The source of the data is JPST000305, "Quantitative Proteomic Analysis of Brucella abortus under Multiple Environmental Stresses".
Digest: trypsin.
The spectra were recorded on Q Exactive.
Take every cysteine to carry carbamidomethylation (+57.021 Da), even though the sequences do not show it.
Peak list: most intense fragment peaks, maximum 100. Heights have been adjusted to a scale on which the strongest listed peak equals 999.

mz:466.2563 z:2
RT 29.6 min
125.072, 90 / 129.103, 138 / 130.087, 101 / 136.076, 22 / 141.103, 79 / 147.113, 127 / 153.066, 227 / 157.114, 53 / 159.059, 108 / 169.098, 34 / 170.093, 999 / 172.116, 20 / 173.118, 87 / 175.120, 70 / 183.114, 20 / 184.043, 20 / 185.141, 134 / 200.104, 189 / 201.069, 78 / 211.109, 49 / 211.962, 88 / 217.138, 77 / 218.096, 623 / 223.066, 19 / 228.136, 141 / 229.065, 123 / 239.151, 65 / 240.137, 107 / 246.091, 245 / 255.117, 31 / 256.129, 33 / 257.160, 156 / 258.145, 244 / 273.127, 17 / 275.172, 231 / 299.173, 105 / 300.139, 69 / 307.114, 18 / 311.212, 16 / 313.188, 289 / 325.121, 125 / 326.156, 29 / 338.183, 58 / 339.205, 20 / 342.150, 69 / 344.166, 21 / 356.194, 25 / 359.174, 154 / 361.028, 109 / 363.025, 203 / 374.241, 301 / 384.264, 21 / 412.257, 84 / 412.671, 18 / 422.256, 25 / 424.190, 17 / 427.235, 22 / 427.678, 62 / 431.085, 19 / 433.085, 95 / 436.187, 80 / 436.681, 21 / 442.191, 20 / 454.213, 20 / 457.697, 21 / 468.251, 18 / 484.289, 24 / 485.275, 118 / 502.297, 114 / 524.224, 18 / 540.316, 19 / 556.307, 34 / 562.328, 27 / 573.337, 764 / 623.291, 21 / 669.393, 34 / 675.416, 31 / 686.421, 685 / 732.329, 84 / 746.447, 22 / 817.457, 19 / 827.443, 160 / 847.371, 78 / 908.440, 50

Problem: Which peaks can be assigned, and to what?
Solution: 147.11 y1 +K | 275.17 y2 +Q | 374.24 y3 +V | 502.30 y4 +Q | 573.34 y5 +A | 686.42 y6 +L | 817.46 y7 +M | 246.09 b2 +NM | 359.17 b3 +L | 129.10 y1-H2O | 130.09 y1-NH3 | 257.16 y2-H2O | 258.15 y2-NH3 | 484.29 y4-H2O | 485.28 y4-NH3 | 556.31 y5-NH3 | 669.39 y6-NH3 | 229.07 b2-NH3 | 342.15 b3-NH3 | 218.10 a2 | 200.10 AQ internal | 228.14 QV internal | 299.17 AQV internal | 313.19 LAQ internal | 356.19 QVQ internal | 412.26 LAQV internal

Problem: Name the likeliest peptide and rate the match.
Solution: NMLAQVQK
Chance of being right: 99%

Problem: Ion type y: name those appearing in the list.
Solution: y1, y2, y3, y4, y5, y6 and y7.